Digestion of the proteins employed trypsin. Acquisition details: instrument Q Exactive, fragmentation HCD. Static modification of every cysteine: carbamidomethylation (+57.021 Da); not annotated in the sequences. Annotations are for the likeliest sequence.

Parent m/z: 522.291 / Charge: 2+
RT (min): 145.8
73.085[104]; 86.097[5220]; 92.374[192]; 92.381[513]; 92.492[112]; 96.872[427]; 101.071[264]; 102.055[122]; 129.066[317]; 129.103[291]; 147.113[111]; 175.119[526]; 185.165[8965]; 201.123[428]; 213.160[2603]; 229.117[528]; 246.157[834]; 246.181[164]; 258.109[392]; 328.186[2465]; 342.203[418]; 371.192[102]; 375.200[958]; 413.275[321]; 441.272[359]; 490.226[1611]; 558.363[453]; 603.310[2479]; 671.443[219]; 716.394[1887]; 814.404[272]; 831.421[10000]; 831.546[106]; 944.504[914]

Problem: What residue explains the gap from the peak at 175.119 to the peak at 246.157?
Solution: The gap is 71.038, which matches alanine (A), residue mass 71.037.

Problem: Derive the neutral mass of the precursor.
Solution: First m/z − 1.00728, then × 2: 1042.567 Da.

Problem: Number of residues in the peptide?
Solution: The peptide has 9 residues.

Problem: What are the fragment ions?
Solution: 175.119 [y1], 246.157 [y2], 375.200 [y3], 490.226 [y4], 603.310 [y5], 716.394 [y6], 831.421 [y7], 944.504 [y8], 213.160 [b2], 328.186 [b3], 441.272 [b4], 185.165 [a2], 413.275 [a4], 201.123 [ID-CO internal], 229.117 [ID internal], 342.203 [IDL internal], 86.097 [imm. L/I], 102.055 [imm. E]

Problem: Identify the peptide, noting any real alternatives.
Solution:
  VIDLLDEAR, 0.99
Apparently also in the isolation window: GAELLGAALVK/2 at m/z 521.32, with 129.066 [b2], 147.113 [y1], 246.181 [y2], 258.109 [b3], 371.192 [b4], 558.363 [y6], 671.443 [y7]